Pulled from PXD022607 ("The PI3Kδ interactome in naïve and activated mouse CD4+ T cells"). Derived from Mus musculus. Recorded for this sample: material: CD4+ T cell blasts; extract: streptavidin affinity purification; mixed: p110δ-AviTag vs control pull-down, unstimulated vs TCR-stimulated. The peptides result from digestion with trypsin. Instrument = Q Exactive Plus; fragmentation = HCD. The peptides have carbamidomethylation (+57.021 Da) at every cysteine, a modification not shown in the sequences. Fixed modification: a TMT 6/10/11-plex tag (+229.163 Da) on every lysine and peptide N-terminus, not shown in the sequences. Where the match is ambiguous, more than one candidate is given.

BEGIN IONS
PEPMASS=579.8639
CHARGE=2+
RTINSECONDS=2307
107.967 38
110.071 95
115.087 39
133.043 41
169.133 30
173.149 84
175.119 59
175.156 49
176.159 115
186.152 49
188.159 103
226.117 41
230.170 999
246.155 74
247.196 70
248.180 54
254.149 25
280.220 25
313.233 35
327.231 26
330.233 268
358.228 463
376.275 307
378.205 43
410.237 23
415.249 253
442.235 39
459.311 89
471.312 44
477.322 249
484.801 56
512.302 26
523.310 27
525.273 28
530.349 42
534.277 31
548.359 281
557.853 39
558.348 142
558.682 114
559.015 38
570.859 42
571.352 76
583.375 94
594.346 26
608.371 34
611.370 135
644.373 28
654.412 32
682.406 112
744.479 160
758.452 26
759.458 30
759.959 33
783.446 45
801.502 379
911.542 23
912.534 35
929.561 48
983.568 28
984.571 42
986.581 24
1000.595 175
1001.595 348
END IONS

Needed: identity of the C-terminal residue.
Lysine, written K.

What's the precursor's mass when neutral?
Neutral mass: 1157.713 Da; formula: (m/z − 1.00728) × 2.

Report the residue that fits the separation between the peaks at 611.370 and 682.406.
Between the peaks lies a gap of 71.036, matching alanine (A), for which the residue mass is 71.037.

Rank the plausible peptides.
QGPVATK [very high]

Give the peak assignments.
230.170: tag ion | 254.149: int GPV | 330.233: a1 | 358.228: b1 | 376.275: y1 | 415.249: b2 | 459.311: y2-H2O | 477.322: y2 | 512.302: b3 | 530.349: y3-H2O | 548.359: y3 | 570.859: parent-H2O++ | 571.352: parent-NH3++ | 583.375: a4 | 594.346: b4-NH3 | 611.370: b4 | 654.412: a5 | 682.406: b5 | 744.479: y5 | 783.446: b6 | 801.502: y6

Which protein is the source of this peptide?
F-BAR domain only protein 1 (Fcho1, Q8K285), residues 25 to 31; it is shared, with other genes numbering 1.

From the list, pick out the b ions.
b1, b2, b3, b4, b5 and b6.